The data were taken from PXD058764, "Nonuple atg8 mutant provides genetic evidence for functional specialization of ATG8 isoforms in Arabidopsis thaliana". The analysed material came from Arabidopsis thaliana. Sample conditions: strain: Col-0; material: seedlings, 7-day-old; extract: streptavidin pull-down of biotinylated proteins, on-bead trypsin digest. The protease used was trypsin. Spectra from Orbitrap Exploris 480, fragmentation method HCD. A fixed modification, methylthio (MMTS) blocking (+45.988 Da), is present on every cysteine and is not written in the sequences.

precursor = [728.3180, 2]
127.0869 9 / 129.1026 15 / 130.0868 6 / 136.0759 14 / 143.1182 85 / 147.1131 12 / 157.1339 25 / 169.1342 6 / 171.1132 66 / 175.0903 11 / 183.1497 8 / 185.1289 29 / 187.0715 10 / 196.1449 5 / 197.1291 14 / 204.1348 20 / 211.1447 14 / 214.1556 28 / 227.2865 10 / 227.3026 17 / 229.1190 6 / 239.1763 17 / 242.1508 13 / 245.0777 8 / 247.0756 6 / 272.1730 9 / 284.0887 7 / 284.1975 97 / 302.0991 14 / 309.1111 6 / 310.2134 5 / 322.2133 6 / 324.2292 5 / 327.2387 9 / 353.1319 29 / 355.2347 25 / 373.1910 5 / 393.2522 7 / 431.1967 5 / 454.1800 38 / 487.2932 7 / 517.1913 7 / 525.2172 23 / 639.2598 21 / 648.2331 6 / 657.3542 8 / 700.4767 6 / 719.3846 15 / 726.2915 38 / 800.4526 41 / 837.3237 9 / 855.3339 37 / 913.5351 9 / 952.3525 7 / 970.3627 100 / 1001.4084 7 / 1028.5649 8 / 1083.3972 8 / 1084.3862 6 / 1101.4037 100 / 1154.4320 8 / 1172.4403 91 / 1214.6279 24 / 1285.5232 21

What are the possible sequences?
GILAMDESNATCGK, 0.99

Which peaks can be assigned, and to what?
- 129.1026: y1-H2O
- 130.0868: y1-NH3
- 143.1182: a2
- 147.1131: y1
- 157.1339: internal LA-CO
- 171.1132: b2
- 185.1289: internal LA
- 204.1348: y2
- 245.0777: internal DE
- 247.0756: internal MD
- 284.1975: b3
- 327.2387: a4
- 353.1319: y3
- 355.2347: b4
- 431.1967: internal LAMD
- 454.1800: y4
- 525.2172: y5
- 639.2598: y6
- 726.2915: y7
- 837.3237: y8-H2O
- 855.3339: y8
- 952.3525: y9-H2O
- 970.3627: y9
- 1083.3972: y10-H2O
- 1084.3862: y10-NH3
- 1101.4037: y10
- 1154.4320: y11-H2O
- 1172.4403: y11
- 1285.5232: y12